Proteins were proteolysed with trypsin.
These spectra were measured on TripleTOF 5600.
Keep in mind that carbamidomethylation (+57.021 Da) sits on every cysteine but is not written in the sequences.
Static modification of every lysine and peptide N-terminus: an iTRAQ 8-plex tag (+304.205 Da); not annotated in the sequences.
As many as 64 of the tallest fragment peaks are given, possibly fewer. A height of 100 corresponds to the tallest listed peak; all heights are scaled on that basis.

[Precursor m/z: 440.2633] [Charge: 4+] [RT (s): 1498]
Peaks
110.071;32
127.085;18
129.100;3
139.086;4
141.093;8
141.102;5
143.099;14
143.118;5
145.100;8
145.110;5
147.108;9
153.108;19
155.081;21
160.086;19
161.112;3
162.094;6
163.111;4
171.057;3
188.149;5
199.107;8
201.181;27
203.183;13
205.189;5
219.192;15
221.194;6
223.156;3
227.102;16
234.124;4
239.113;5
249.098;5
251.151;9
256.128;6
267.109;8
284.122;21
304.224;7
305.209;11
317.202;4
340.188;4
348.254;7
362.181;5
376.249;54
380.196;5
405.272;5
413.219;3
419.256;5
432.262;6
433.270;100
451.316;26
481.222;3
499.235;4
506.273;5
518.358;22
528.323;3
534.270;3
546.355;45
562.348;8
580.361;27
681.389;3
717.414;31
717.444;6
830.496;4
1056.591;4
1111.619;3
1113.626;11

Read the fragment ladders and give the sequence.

The 4+ precursor ion, m/z 440.2633, has neutral mass 1757.024 Da.

y ladder as read from the C-terminus, with water plus a proton (19.018) as the base:
y1 451.316: +432.298 = K(+304.21)
y2 580.361: +129.045 = E
y3 717.414: +137.053 = H
y4 830.496: +113.082 = L/I
y6 1056.591: +226.095 = maybe E + P; order not shown
y7 1113.626: +57.035 = G
Taking the last y ion from MH+ leaves 644.41 = an open gap

We read the b series from the N-terminus, starting from a proton (1.007):
b1 376.249: +375.242 = A with the terminal +304.21
b2 433.270: +57.021 = G
b3 546.355: +113.085 = L/I

Joining the ladders at b 546.355 and y 1113.626: 99.06 = V

Result: AGLVG<226.095>LHEK, incomplete where a mass is shown. L = Leu or Ile.

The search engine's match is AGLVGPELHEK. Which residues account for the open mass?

Gap 226.095 -> PE (226.095)
Whole peptide: calculated 1757.030 Da, measured 1757.024.

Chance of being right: 99%
What each peak is: 433.270 b2 | 376.249 b1 | 546.355 b3 | 110.071 immonium H | 717.414 y3 | 580.361 y2 | 451.316 y1 | 518.358 a3 | 284.122 internal-GPE | 155.081 internal-GP | 127.085 internal-GP-CO | 227.102 internal-PE | 1113.626 y7 | 305.209 cleaved tag | 251.151 internal-LH | 199.107 internal-PE-CO | 562.348 y2-H2O | 267.109 internal-HE | 348.254 a1 | 405.272 a2 | 239.113 internal-HE-CO | 249.098 internal-HE-H2O | 1056.591 y6 | 830.496 y4 | 340.188 internal-PEL | 223.156 internal-LH-CO